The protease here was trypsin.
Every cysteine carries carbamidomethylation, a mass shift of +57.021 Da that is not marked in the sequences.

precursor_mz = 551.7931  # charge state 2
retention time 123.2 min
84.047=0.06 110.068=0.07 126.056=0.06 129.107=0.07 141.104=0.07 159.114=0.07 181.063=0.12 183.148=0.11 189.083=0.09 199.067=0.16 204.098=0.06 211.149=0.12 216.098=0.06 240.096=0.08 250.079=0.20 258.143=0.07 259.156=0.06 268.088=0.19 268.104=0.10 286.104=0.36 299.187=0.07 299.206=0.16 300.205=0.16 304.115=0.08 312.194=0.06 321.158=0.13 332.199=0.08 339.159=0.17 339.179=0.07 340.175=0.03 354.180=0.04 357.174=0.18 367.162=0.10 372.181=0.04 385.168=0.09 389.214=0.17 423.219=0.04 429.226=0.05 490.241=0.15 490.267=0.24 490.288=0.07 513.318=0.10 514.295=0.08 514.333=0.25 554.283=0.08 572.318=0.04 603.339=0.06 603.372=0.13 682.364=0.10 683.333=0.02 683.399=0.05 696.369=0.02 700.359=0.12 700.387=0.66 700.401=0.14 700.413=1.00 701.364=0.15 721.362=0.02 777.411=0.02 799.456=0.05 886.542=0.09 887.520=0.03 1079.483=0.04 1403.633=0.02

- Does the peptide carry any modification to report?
  Nope.

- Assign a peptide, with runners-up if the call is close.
  ESSVPLTGGQK, high

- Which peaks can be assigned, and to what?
  84.047 -> imm(E-18); 189.083 -> a2; 199.067 -> b2-18; 216.098 -> internal TGG; 258.143 -> y2-17; 286.104 -> b3-18; 304.115 -> b3; 312.194 -> internal PLT; 332.199 -> y3; 372.181 -> y4-17; 385.168 -> b4-18; 389.214 -> y4; 490.267 -> y5; 603.339 -> y6; 682.364 -> y7-18; 683.399 -> y7-17; 696.369 -> b7-18; 700.401 -> y7; 799.456 -> y8